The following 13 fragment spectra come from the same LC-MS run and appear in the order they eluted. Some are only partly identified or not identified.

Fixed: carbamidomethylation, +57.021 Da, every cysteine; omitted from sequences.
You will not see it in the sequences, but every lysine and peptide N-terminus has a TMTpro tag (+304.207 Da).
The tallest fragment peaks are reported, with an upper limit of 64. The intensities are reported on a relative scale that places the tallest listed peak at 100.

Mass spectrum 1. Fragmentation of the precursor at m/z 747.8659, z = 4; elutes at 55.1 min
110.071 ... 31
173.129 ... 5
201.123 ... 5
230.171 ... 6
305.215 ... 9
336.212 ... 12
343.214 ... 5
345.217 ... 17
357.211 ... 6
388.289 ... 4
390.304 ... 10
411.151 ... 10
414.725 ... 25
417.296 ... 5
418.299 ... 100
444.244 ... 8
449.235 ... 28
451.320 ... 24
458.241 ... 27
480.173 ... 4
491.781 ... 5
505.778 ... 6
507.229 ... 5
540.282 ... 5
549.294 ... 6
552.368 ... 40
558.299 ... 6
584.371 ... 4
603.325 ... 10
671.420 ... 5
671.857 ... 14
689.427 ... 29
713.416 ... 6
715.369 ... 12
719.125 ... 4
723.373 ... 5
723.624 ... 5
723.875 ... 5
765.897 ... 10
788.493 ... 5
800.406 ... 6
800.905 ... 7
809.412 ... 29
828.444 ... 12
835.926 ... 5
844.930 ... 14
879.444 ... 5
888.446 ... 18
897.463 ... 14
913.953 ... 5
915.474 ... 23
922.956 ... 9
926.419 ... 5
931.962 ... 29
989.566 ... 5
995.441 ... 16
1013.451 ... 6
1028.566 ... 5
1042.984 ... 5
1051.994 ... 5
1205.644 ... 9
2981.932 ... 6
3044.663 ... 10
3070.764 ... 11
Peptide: LPS[Phospho]EDSLSSASTSHSENSVHTK
Assignment confidence: almost certain
Molecular formula: C109[13C]14H201N30[15N]4O49P
From protein: Phosphatidylinositol-3,5-bisphosphate 3-phosphatase MTMR2 (Mtmr2, Q9Z2D1)
Measured neutral mass: 2987.434 Da
Peak assignments: 110.071 imm. H; 173.129 int SL-28; 201.123 int SL; 305.215 intact tag; 336.212 y3-18^2+; 345.217 y3^2+; 390.304 a1; 418.299 b1; 451.320 y1; 552.368 y2; 584.371 b3-98; 603.325 y8^2+; 671.420 y3-18; 671.857 y9^2+; 689.427 y3; 713.416 b4-98; 715.369 y10^2+; 723.373 parent-98^4+; 723.624 parent-98^4+ isotope; 723.875 parent-98^4+ 2nd isotope; 765.897 y11^2+; 788.493 y4; 800.406 y12-18^2+; 800.905 y12-17^2+; 809.412 y12^2+; 828.444 b5-98; 835.926 y13-18^2+; 844.930 y13^2+; 879.444 y14-18^2+; 888.446 y14^2+; 915.474 b6-98; 922.956 y15-18^2+; 926.419 b5; 931.962 y15^2+; 989.566 y6; 995.441 b6-18; 1013.451 b6; 1028.566 b7-98; 1051.994 b18-98^2+; 1205.644 y8

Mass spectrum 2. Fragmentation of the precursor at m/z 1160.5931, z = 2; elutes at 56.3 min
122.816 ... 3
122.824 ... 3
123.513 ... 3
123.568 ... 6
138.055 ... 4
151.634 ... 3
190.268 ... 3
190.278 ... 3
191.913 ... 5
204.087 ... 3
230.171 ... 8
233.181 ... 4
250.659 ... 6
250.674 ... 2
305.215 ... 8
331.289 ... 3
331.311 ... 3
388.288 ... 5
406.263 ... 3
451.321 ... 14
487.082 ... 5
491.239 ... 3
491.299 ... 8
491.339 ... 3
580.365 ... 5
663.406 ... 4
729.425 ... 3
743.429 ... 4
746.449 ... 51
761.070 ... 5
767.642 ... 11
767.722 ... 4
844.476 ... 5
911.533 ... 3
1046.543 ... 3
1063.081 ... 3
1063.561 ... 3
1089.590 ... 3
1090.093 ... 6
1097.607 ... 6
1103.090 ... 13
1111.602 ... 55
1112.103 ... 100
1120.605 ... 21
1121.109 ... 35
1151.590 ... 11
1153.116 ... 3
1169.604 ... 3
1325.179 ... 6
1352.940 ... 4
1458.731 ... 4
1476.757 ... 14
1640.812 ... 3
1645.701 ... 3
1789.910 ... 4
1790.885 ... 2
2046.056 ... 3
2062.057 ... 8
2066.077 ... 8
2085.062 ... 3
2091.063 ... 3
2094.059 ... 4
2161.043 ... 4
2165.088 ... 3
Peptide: TTRT[Phospho]PEVSGYTYEK
Assignment confidence: almost certain
Molecular formula: C87[13C]14H161N20[15N]4O35P
From protein: Microtubule-associated protein 1B (Map1b, P14873)
Measured neutral mass: 2319.172 Da
Peak assignments: 305.215 intact tag; 406.263 b1; 451.321 y1; 580.365 y2; 663.406 b3; 743.429 y3; 746.449 b4-98; 844.476 y4; 1046.543 y6-18; 1111.602 parent-98^2+; 1112.103 parent-98^2+ isotope; 1151.590 y7; 1476.757 y10

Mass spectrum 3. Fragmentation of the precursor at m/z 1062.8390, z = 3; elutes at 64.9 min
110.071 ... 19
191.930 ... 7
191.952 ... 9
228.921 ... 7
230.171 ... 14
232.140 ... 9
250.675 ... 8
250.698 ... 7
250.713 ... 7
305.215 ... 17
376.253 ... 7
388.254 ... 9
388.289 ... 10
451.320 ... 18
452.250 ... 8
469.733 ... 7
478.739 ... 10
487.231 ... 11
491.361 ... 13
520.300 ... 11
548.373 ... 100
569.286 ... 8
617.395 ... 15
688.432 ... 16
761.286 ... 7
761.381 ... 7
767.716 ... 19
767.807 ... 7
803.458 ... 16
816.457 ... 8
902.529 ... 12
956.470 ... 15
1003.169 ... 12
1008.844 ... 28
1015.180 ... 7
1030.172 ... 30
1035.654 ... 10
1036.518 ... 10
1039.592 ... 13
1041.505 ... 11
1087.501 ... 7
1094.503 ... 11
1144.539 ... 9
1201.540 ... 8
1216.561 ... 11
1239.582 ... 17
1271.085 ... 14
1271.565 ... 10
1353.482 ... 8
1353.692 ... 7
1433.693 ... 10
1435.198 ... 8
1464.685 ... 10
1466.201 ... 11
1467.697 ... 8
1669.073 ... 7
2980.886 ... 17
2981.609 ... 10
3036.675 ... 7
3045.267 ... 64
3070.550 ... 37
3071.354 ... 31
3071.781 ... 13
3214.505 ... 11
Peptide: M[Oxidation]STSGTAMESLSSTETQHVDAS[Phospho]PK
Assignment confidence: highly likely
Molecular formula: C115[13C]14H215N30[15N]4O52PS2
From protein: Zinc finger and SCAN domain-containing protein 21 (Zscan21, Q07231)
Measured neutral mass: 3185.495 Da
Peak assignments: 110.071 imm. H; 305.215 intact tag; 451.320 y1; 452.250 b1; 520.300 y7-98^2+; 548.373 y2; 569.286 y7^2+; 617.395 y3-98; 688.432 y4-98; 803.458 y5-98; 902.529 y6-98; 956.470 b7; 1030.172 parent-98^3+; 1039.592 y7-98; 1041.505 parent-64^3+; 1087.501 b8; 1216.561 b9; 1239.582 b10-64; 1271.085 b22-98^2+

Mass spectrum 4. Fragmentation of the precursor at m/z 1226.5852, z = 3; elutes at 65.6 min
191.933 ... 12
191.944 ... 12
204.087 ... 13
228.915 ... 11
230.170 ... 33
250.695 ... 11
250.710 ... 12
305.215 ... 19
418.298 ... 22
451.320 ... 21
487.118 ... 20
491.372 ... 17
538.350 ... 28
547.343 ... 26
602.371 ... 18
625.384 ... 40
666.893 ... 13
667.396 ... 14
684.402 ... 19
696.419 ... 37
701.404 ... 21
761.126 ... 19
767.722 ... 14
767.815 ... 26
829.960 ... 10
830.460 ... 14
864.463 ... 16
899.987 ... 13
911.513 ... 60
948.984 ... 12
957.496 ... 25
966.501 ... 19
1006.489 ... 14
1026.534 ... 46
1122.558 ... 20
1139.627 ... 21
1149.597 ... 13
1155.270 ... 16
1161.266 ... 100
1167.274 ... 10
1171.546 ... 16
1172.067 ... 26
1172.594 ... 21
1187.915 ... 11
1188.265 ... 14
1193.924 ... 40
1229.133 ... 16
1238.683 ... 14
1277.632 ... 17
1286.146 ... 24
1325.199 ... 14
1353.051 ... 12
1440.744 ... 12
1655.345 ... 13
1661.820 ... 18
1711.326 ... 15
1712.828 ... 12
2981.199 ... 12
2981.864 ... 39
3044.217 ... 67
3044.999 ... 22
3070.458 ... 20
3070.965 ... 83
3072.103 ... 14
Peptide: LEHSKES[Phospho]QES[Phospho]ADQSDVIDSQASSK
Assignment confidence: highly likely
Molecular formula: C128[13C]21H246N34[15N]6O62P2
From protein: Osteopontin (Spp1, P10923)
Measured neutral mass: 3676.734 Da
Peak assignments: 305.215 intact tag; 418.298 b1; 451.320 y1; 538.350 y2; 547.343 b2; 602.371 b5^2+; 625.384 y3; 666.893 b6^2+; 667.396 b6^2+ isotope; 684.402 b3; 696.419 y4; 701.404 b7-98^2+; 829.960 b9-98^2+; 830.460 b9-98^2+ isotope; 911.513 y6; 948.984 b11-98^2+; 1006.489 b12-98^2+; 1026.534 y7; 1139.627 y8; 1171.546 b15-98^2+; 1193.924 parent-98^3+; 1238.683 y9; 1277.632 b17-98^2+; 1440.744 y11

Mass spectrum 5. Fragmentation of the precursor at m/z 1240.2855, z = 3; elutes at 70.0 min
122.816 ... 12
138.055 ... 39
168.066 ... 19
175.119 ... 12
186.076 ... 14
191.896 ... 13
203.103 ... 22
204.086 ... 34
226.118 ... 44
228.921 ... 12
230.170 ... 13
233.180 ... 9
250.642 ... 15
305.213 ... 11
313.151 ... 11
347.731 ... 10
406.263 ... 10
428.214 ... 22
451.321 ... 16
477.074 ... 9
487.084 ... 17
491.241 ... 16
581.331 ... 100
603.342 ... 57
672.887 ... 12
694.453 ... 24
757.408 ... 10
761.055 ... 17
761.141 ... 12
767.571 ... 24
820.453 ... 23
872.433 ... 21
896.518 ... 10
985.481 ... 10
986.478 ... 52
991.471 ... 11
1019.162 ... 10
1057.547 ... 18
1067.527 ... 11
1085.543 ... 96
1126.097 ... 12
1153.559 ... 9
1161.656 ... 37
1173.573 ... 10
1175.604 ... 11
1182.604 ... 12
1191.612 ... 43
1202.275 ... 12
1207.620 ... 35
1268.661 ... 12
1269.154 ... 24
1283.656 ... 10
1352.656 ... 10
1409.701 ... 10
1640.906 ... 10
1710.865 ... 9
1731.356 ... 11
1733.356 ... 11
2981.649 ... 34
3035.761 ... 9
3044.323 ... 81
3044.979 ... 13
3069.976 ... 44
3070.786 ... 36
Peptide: TSTYDNVPTSPQSQGNPAGALS[Phospho]PPASDSKR
Assignment confidence: highly likely
Molecular formula: C142[13C]14H251N40[15N]4O58P
From protein: Rho GTPase-activating protein 25 (Arhgap25, Q8BYW1)
Measured neutral mass: 3717.835 Da
Peak assignments: 175.119 y1; 226.118 int PAG; 305.213 intact tag; 313.151 int SPQ; 347.731 y3^2+; 406.263 b1; 581.331 y8^2+; 694.453 y3; 757.408 b4; 820.453 y14-98^2+; 872.433 b5; 896.518 y5; 986.478 b6; 1057.547 a7; 1067.527 b7-18; 1085.543 b7; 1126.097 y20-98^2+; 1161.656 y8; 1182.604 b8; 1207.620 parent-98^3+; 1268.661 y23-98^2+; 1269.154 y23-98^2+ isotope; 1283.656 b9; 1352.656 b10-18

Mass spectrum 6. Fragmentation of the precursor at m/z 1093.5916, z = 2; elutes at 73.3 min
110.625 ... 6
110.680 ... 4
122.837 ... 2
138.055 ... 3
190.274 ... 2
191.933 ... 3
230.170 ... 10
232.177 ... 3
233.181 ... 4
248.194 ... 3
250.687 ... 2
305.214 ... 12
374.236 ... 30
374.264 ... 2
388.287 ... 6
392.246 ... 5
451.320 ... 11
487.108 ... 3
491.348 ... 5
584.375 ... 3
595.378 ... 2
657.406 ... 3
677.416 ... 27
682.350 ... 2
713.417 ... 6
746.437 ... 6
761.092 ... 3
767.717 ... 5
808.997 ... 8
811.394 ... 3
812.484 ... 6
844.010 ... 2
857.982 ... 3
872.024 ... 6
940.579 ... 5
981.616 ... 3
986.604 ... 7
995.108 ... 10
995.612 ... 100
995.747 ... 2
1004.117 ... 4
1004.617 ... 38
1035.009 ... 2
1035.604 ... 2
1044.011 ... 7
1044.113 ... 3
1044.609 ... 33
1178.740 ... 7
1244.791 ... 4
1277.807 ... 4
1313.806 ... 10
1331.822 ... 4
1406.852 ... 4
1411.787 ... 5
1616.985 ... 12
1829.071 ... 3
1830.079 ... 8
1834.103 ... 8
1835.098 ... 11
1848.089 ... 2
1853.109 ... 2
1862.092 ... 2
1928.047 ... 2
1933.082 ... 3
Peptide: S[Phospho]PIEVKS[Phospho]PEK
Assignment confidence: almost certain
Molecular formula: C73[13C]21H161N15[15N]6O32P2
From protein: Neurofilament heavy polypeptide (Nefh, P19246)
Measured neutral mass: 2185.169 Da
Peak assignments: 305.214 intact tag; 451.320 y1; 584.375 b3-98; 677.416 y3; 682.350 b3; 713.417 b4-98; 746.437 y4-98; 808.997 y9-98^2+; 811.394 b4; 812.484 b5-98; 857.982 y9^2+; 1044.609 parent-98^2+; 1178.740 y5-98; 1244.791 b6-98; 1277.807 y6-98; 1406.852 y7-98; 1411.787 b7-98; 1616.985 y9-98

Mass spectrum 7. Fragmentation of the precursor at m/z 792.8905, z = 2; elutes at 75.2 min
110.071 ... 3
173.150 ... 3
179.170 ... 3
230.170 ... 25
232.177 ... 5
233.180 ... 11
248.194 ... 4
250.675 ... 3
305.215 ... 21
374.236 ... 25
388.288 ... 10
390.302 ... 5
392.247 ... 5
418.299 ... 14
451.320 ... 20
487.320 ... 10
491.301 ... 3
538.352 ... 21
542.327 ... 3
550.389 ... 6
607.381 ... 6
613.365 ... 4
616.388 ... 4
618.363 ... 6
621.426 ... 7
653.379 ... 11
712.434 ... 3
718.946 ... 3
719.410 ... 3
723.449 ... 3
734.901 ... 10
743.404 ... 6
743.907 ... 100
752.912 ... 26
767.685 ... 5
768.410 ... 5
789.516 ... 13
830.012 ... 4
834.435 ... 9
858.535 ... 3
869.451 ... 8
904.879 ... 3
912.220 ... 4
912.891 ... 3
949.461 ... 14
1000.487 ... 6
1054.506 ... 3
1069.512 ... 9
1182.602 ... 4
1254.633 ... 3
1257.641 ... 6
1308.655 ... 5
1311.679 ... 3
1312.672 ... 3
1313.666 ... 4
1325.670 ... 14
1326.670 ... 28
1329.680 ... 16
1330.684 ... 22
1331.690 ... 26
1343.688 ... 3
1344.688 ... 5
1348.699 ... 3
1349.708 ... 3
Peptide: LS[Phospho]MTDDSK
Assignment confidence: highly likely
Molecular formula: C51[13C]14H112N11[15N]4O25PS
From protein: Dual E2 ubiquitin-conjugating enzyme/E3 ubiquitin-protein ligase BIRC6 (Birc6, O88738)
Measured neutral mass: 1583.766 Da
Peak assignments: 305.215 intact tag; 390.302 a1; 418.299 b1; 451.320 y1; 487.320 b2-98; 538.352 y2; 618.363 b3-98; 653.379 y3; 719.410 b4-98; 743.907 parent-98^2+; 768.410 y4; 834.435 b5-98; 869.451 y5; 949.461 b6-98; 1000.487 y6; 1069.512 y7-98

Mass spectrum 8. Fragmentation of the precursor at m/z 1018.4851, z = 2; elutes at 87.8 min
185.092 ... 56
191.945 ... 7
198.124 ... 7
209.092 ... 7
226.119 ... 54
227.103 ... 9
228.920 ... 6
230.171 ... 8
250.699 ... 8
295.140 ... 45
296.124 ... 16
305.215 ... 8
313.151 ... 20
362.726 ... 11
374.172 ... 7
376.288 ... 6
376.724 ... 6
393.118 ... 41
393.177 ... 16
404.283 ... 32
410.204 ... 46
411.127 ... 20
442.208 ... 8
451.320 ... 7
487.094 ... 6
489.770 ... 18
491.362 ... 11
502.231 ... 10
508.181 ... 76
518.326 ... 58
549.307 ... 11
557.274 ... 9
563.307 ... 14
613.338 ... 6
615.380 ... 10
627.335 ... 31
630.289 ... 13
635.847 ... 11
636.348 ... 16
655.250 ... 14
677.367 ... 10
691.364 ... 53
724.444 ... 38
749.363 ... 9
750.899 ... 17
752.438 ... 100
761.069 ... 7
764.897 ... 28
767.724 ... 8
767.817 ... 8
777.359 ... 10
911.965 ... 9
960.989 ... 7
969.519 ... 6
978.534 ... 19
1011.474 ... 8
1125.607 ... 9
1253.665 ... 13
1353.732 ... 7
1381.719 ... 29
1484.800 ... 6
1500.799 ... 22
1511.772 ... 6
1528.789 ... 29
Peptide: VNPHPEFQQFPQS[Phospho]P
Assignment confidence: almost certain
Molecular formula: C84[13C]7H132N21[15N]2O28P
From protein: Proton-coupled folate transporter (Slc46a1, Q6PEM8)
Measured neutral mass: 2034.956 Da
Peak assignments: 185.092 y2-98; 198.124 int PQ-28; 209.092 int PE-18; 226.119 int PQ; 227.103 int PE; 305.215 intact tag; 313.151 y3-98; 374.172 int PEF; 376.288 a1; 393.118 y3-18; 404.283 b1; 410.204 y4-98; 411.127 y3; 502.231 int PEFQ; 508.181 y4; 518.326 b2; 557.274 y5-98; 563.307 b7^2+; 615.380 b3; 627.335 b8^2+; 630.289 int PEFQQ; 655.250 y5; 691.364 b9^2+; 724.444 a4; 752.438 b4; 764.897 b10^2+; 777.359 int PEFQQF; 911.965 b13-98^2+; 978.534 b6; 1125.607 b7; 1253.665 b8; 1353.732 a9; 1381.719 b9; 1500.799 a10; 1511.772 b10-17; 1528.789 b10

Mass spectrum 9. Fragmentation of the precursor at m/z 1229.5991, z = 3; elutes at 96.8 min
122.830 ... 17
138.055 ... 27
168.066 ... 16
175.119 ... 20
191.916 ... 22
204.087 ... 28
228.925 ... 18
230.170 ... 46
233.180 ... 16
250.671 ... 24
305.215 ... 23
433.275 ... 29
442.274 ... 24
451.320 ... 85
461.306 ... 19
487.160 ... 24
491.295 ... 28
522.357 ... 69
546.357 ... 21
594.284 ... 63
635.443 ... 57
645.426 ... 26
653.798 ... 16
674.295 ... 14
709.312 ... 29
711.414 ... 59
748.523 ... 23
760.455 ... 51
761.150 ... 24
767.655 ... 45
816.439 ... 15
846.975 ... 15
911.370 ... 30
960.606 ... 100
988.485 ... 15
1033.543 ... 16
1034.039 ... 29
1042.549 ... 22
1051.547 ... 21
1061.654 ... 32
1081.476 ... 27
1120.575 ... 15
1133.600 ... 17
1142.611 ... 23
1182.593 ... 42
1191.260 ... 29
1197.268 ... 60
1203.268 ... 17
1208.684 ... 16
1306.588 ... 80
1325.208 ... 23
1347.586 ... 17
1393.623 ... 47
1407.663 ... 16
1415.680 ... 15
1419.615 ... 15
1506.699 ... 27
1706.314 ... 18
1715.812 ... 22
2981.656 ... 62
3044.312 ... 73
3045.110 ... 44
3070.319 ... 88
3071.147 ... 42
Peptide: QLVNNKDT[Phospho]TSFEDISPQGISDDSSTGSR
Assignment confidence: about even
Competing matches: QLVNNKDTTS[Phospho]FEDISPQGISDDSSTGSR - less likely; QLVNNKDTT[Phospho]SFEDISPQGISDDSSTGSR - less likely
The doubt is over which residue is modified.
Measured neutral mass: 3685.775 Da
Peak assignments (best match): 175.119 y1; 305.215 intact tag; 433.275 b1; 546.357 b2; 594.284 y6; 645.426 b3; 653.798 y13^2+; 709.312 y7; 911.370 y9; 1081.476 y11; 1182.593 b15-17^2+; 1306.588 y13; 1393.623 y14; 1415.680 y24-98^2+; 1506.699 y15

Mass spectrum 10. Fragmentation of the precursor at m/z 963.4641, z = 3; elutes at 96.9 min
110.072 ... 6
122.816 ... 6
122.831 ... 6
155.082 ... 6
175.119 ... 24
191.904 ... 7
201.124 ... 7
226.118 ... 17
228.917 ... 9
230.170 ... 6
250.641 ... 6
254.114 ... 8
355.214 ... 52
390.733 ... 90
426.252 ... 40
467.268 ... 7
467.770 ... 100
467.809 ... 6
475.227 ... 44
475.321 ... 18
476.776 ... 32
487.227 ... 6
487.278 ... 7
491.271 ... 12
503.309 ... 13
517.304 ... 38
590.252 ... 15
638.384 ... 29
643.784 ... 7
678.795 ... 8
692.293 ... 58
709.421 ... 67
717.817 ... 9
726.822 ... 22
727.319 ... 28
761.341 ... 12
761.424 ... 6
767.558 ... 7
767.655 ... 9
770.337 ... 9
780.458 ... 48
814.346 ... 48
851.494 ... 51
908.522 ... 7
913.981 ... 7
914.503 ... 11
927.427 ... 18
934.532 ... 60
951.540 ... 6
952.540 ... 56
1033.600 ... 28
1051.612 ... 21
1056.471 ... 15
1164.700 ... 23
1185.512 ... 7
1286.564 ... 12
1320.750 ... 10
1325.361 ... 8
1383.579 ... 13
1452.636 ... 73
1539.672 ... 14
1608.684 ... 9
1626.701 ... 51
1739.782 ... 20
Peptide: GLYAAATVISSPS[Phospho]TEELSHDQGDR
Assignment confidence: highly likely
Molecular formula: C113[13C]7H192N31[15N]2O47P
From protein: Rap guanine nucleotide exchange factor 2 (Rapgef2, Q8CHG7)
Measured neutral mass: 2887.370 Da
Peak assignments: 110.072 imm. H; 175.119 y1; 201.124 int TV; 475.227 y4; 475.321 b2; 590.252 y5; 638.384 b3; 643.784 y11^2+; 709.421 b4; 726.822 y13-98^2+; 727.319 y6; 770.337 y14-98^2+; 780.458 b5; 814.346 y7; 851.494 b6; 927.427 y8; 934.532 b7-18; 952.540 b7; 1033.600 b8-18; 1051.612 b8; 1056.471 y9; 1164.700 b9; 1185.512 y10; 1286.564 y11; 1320.750 b11-18; 1452.636 y13-98; 1539.672 y14-98; 1626.701 y15-98; 1739.782 y16-98

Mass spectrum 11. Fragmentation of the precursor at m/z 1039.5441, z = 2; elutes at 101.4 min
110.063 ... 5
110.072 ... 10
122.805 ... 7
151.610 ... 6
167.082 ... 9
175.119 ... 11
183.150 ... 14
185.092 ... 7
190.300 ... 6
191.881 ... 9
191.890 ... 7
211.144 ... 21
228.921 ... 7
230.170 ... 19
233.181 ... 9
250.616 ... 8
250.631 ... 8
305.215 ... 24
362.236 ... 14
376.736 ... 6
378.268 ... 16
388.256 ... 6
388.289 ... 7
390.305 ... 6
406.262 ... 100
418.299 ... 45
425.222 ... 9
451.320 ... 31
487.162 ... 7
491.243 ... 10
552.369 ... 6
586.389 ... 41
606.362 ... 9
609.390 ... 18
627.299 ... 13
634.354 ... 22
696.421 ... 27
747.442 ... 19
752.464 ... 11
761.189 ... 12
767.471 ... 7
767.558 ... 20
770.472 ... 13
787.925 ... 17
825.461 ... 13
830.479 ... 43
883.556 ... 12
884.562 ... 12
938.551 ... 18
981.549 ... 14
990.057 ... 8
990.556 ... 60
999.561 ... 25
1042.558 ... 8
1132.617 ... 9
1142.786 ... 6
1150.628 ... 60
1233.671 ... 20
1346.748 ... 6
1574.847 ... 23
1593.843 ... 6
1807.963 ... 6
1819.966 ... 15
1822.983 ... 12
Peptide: TPMIT[Phospho]PDLESGTK
Assignment confidence: almost certain
Molecular formula: C75[13C]14H151N16[15N]4O31PS
From protein: Plexin-A1 (Plxna1, P70206)
Measured neutral mass: 2077.074 Da
Peak assignments: 305.215 intact tag; 378.268 a1; 406.262 b1; 451.320 y1; 552.369 y2; 606.362 a3; 609.390 y3; 634.354 b3; 696.421 y4; 747.442 b4; 787.925 y12-98^2+; 825.461 y5; 830.479 b5-98; 938.551 y6; 990.556 parent-98^2+; 1042.558 b7-98; 1132.617 y8-18; 1150.628 y8; 1233.671 y9-98; 1346.748 y10-98; 1574.847 y12-98

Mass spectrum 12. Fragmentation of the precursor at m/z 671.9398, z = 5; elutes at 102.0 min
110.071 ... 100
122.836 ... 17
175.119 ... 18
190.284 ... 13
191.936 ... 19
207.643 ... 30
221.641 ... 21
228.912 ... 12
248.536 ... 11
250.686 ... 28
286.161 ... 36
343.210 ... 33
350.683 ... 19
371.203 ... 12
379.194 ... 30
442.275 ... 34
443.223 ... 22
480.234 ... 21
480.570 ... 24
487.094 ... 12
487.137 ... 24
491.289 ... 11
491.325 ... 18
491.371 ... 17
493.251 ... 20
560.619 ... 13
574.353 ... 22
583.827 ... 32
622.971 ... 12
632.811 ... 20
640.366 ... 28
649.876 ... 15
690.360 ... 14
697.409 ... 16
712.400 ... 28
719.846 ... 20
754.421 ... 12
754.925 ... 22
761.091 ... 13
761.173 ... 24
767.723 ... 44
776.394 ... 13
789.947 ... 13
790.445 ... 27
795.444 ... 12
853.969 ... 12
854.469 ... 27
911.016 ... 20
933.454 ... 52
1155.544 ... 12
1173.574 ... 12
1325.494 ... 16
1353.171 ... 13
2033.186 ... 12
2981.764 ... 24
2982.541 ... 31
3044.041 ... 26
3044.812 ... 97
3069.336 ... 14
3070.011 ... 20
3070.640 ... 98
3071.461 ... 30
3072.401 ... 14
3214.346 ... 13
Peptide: HEEGLDTSHQLQADILAATQNLRS[Phospho]PAR
Assignment confidence: highly likely
Competing matches: HEEGLDTSHQLQADILAAT[Phospho]QNLRSPAR - less likely
The doubt is over which residue is modified.
Molecular formula: C132[13C]7H229N42[15N]2O50P
From protein: Transmembrane protein 119 (Tmem119, Q8R138)
Measured neutral mass: 3354.663 Da
Peak assignments (best match): 110.071 imm. H; 175.119 y1; 221.641 b1^2+; 286.161 b2^2+; 343.210 y3; 350.683 b3^2+; 379.194 b4^2+; 442.275 b1; 480.234 b10^3+; 480.570 b10^3+ isotope; 493.251 b6^2+; 560.619 b12^3+; 583.827 y11-98^2+; 632.811 y11^2+; 640.366 y12-98^2+; 719.846 b10^2+; 754.421 y14-98^2+; 754.925 y14-98^2+ isotope; 776.394 b11^2+; 789.947 y15-98^2+; 853.969 y16-98^2+; 933.454 b14^2+; 1173.574 b8

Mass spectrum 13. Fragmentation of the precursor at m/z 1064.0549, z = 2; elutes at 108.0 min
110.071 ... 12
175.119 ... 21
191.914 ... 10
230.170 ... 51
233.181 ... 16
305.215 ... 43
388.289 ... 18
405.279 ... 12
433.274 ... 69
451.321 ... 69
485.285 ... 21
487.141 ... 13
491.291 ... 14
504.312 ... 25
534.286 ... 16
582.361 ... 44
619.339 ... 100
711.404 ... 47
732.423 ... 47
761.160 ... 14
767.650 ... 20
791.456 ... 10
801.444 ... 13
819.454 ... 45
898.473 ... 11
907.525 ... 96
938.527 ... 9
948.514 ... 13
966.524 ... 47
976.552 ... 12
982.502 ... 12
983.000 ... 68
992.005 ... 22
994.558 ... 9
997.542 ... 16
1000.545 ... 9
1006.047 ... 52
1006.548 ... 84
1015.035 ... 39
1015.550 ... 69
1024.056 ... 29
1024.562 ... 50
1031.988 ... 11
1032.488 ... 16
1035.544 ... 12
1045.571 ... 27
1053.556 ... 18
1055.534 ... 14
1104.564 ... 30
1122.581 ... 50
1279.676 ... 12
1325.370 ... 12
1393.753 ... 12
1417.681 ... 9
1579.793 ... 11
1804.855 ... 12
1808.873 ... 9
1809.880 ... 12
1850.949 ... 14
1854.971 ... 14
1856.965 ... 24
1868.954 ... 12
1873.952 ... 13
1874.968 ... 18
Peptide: QADLSFSS[Phospho]PVEMK
Assignment confidence: highly likely
Molecular formula: C78[13C]14H150N17[15N]4O31PS
From protein: Heterogeneous nuclear ribonucleoproteins C1/C2 (Hnrnpc, Q9Z204)
Measured neutral mass: 2126.095 Da
Peak assignments: 305.215 intact tag; 405.279 a1; 433.274 b1; 451.321 y1; 504.312 b2; 582.361 y2; 619.339 b3; 711.404 y3; 732.423 b4; 791.456 a5; 801.444 b5-18; 819.454 b5; 907.525 y5; 938.527 a6; 948.514 b6-18; 966.524 b6; 976.552 y6-98; 1035.544 b7-18; 1053.556 b7; 1055.534 parent-17^2+; 1122.581 b8-98

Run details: Derived from Mus musculus. Sample details: material: whole brain; time: postnatal day 21; extract: phosphopeptide immunoaffinity enrichment. Enzyme: trypsin. Note that the data were acquired on Orbitrap Fusion with HCD fragmentation.